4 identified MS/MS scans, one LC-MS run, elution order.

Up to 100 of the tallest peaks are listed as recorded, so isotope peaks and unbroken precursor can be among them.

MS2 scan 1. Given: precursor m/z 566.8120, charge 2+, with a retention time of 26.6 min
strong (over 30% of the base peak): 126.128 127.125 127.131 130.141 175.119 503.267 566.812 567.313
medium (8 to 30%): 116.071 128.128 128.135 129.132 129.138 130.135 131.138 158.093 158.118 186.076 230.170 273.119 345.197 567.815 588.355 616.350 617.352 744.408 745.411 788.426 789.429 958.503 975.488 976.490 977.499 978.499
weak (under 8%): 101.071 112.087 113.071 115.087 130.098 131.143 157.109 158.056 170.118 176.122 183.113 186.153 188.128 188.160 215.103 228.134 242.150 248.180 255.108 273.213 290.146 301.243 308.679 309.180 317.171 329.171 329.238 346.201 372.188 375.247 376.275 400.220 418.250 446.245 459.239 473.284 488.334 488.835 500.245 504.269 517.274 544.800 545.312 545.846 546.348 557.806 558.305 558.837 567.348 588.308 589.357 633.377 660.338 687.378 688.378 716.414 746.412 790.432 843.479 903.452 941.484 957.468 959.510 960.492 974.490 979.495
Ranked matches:
#1 [+229.1629]-DTGIQVDR | 99%
Modifications: a TMT 6/10/11-plex tag on the N-terminus; Matched intensity: 81%; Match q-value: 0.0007; From protein: Nitric oxide synthase 1 (Nos1, Q9Z0J4); Order taken from the database: none
Annotation: 101.071 -> immonium Q, 112.087 -> immonium R-17, 126.128 -> reporter ion, 127.125 -> reporter ion, 127.131 -> reporter ion, 128.128 -> reporter ion, 128.135 -> reporter ion, 129.132 -> reporter ion, 129.138 -> reporter ion, 130.135 -> reporter ion, 130.141 -> reporter ion, 131.138 -> reporter ion, 131.143 -> reporter ion, 157.109 -> y(1)-18, 158.093 -> y(1)-17, 175.119 -> y(1), 176.122 -> y(1) 13C, 215.103 -> int VD, 228.134 -> int QV, 230.170 -> intact tag, 242.150 -> int IQ, 273.119 -> y(2)-17, 290.146 -> y(2), 345.197 -> b(1), 346.201 -> b(1) 13C, 372.188 -> y(3)-17, 400.220 -> int TGIQ, 418.250 -> a(2), 446.245 -> b(2), 500.245 -> y(4)-17, 503.267 -> b(3), 504.269 -> b(3) 13C, 517.274 -> y(4), 557.806 -> p-18^2, 566.812 -> p^2, 567.313 -> p^2 13C, 567.815 -> p^2 13C2, 588.355 -> a(4), 589.357 -> a(4) 13C, 616.350 -> b(4), 617.352 -> b(4) 13C, 687.378 -> y(6), 688.378 -> y(6) 13C, 716.414 -> a(5), 744.408 -> b(5), 745.411 -> b(5) 13C, 746.412 -> b(5) 13C2, 788.426 -> y(7), 789.429 -> y(7) 13C, 790.432 -> y(7) 13C2, 843.479 -> b(6), 941.484 -> b(7)-17, 958.503 -> b(7), 959.510 -> b(7) 13C

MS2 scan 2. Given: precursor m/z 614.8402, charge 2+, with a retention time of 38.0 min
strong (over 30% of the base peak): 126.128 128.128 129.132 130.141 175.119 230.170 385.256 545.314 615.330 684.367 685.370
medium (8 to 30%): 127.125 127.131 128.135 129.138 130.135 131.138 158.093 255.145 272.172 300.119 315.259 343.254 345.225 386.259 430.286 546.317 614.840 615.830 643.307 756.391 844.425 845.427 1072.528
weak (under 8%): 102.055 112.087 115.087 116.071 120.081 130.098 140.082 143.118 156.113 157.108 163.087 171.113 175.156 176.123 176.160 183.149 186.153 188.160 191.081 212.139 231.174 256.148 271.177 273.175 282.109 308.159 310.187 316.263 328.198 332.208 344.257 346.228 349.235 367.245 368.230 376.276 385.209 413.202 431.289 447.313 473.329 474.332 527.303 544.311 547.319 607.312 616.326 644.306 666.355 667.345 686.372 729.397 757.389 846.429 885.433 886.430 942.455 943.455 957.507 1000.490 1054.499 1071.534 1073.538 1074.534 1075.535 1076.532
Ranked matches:
#1 [+229.1629]-LSDPSDLPR | 99%
Modifications: a TMT 6/10/11-plex tag on the N-terminus; Matched intensity: 75%; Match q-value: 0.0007; From protein: Exocyst complex component 5 (Exoc5, Q3TPX4); Order taken from the database: P4-S5
Annotation: 112.087 -> immonium R-17, 126.128 -> reporter ion, 127.125 -> reporter ion, 127.131 -> reporter ion, 128.128 -> reporter ion, 128.135 -> reporter ion, 129.132 -> reporter ion, 129.138 -> reporter ion, 130.135 -> reporter ion, 130.141 -> reporter ion, 131.138 -> reporter ion, 157.108 -> y(1)-18, 158.093 -> y(1)-17, 175.119 -> y(1), 176.123 -> y(1) 13C, 230.170 -> intact tag, 231.174 -> intact tag 13C, 255.145 -> y(2)-17, 256.148 -> y(2)-17 13C, 272.172 -> y(2), 273.175 -> y(2) 13C, 282.109 -> int SDP-18, 300.119 -> int SDP, 315.259 -> a(1), 316.263 -> a(1) 13C, 343.254 -> b(1), 344.257 -> b(1) 13C, 367.245 -> y(3)-18, 368.230 -> y(3)-17, 385.256 -> y(3), 386.259 -> y(3) 13C, 413.202 -> int PSDL, 430.286 -> b(2), 431.289 -> b(2) 13C, 527.303 -> b(3)-18, 545.314 -> b(3), 546.317 -> b(3) 13C, 547.319 -> b(3) 13C2, 614.840 -> p^2, 666.355 -> y(6)-18, 667.345 -> y(6)-17, 684.367 -> y(6), 685.370 -> y(6) 13C, 686.372 -> y(6) 13C2, 729.397 -> b(5), 844.425 -> b(6), 845.427 -> b(6) 13C, 846.429 -> b(6) 13C2, 957.507 -> b(7)

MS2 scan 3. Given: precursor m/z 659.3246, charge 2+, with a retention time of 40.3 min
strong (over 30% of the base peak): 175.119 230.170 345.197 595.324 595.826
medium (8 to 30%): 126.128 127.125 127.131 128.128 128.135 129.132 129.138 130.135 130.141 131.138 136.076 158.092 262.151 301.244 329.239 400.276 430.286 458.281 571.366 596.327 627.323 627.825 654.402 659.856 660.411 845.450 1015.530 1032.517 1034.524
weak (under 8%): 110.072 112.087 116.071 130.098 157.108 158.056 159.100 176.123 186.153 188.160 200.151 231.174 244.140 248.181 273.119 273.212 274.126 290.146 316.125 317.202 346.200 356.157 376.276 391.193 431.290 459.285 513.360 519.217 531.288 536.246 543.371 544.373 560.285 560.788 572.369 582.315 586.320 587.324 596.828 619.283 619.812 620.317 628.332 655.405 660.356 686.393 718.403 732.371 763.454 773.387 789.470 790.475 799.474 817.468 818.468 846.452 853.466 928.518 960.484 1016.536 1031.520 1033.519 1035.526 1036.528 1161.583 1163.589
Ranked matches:
#1 [+229.1629]-DILM[+15.9949]YM[+15.9949]DR | 99%
Modifications: a TMT 6/10/11-plex tag on the N-terminus, oxidation on M4 and oxidation on M6; Matched intensity: 54%; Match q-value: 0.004; Order taken from the database: Y5-M6
Annotation: 112.087 -> immonium R-17, 126.128 -> reporter ion, 127.125 -> reporter ion, 127.131 -> reporter ion, 128.128 -> reporter ion, 128.135 -> reporter ion, 129.132 -> reporter ion, 129.138 -> reporter ion, 130.135 -> reporter ion, 130.141 -> reporter ion, 131.138 -> reporter ion, 136.076 -> immonium Y, 157.108 -> y(1)-18, 158.092 -> y(1)-17, 175.119 -> y(1), 176.123 -> y(1) 13C, 230.170 -> intact tag, 231.174 -> intact tag 13C, 273.119 -> y(2)-17, 290.146 -> y(2), 317.202 -> a(1), 345.197 -> b(1), 346.200 -> b(1) 13C, 430.286 -> a(2), 431.290 -> a(2) 13C, 458.281 -> b(2), 459.285 -> b(2) 13C, 536.246 -> y(4)-64, 543.371 -> a(3), 544.373 -> a(3) 13C, 571.366 -> b(3), 572.369 -> b(3) 13C, 627.323 -> p-64^2, 627.825 -> p-64^2 13C, 628.332 -> p-64^2 13C2, 654.402 -> b(4)-64, 655.405 -> b(4)-64 13C, 718.403 -> b(4), 817.468 -> b(5)-64, 818.468 -> b(5)-64 13C

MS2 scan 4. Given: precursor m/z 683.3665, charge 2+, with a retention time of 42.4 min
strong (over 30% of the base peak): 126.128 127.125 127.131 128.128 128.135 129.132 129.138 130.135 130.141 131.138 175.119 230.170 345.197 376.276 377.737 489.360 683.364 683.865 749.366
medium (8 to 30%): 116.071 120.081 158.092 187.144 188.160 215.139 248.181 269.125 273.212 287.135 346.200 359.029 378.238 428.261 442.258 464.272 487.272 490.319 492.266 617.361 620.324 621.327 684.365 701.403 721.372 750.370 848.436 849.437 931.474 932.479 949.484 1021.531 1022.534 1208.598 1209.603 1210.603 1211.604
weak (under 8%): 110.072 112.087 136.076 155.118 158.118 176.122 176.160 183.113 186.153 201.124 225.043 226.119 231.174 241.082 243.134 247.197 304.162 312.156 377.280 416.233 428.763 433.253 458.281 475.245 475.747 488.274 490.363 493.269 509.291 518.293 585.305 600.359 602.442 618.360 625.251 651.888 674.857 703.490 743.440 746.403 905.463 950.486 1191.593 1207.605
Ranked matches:
#1 [+229.1629]-DFQEVTLER | 99%
Modifications: a TMT 6/10/11-plex tag on the N-terminus; Matched intensity: 70%; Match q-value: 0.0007; From protein: Cytosolic iron-sulfur assembly component 3 (Ciao3, Q7TMW6); Order taken from the database: none
Annotation: 112.087 -> immonium R-17, 120.081 -> immonium F, 126.128 -> reporter ion, 127.125 -> reporter ion, 127.131 -> reporter ion, 128.128 -> reporter ion, 128.135 -> reporter ion, 129.132 -> reporter ion, 129.138 -> reporter ion, 130.135 -> reporter ion, 130.141 -> reporter ion, 131.138 -> reporter ion, 158.092 -> y(1)-17, 175.119 -> y(1), 176.122 -> y(1) 13C, 230.170 -> intact tag, 231.174 -> intact tag 13C, 287.135 -> y(2)-17, 304.162 -> y(2), 345.197 -> b(1), 346.200 -> b(1) 13C, 464.272 -> a(2), 492.266 -> b(2), 493.269 -> b(2) 13C, 518.293 -> y(4), 617.361 -> y(5), 618.360 -> y(5) 13C, 620.324 -> b(3), 621.327 -> b(3) 13C, 674.857 -> p-17^2, 683.364 -> p^2, 683.865 -> p^2 13C, 684.365 -> p^2 13C2, 721.372 -> a(4), 746.403 -> y(6), 749.366 -> b(4), 750.370 -> b(4) 13C, 848.436 -> b(5), 849.437 -> b(5) 13C, 931.474 -> b(6)-18, 932.479 -> b(6)-18 13C, 949.484 -> b(6), 950.486 -> b(6) 13C, 1021.531 -> y(8), 1022.534 -> y(8) 13C

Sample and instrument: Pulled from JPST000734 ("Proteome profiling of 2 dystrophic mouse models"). This one is from Mus musculus. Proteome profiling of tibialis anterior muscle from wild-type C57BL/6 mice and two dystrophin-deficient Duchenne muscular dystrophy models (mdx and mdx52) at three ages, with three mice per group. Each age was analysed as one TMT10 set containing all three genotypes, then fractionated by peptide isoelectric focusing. Sample details: strain: C57BL/6 background; material: tibialis anterior muscle; health: mixed: healthy and Duchenne muscular dystrophy models; time: 16 weeks of age; multiplexed genotypes: wild type, mdx, mdx52 (3 mice each); fraction: IEF fraction 21. Digestion protease: trypsin. Instrument: Q Exactive (fragmentation by HCD).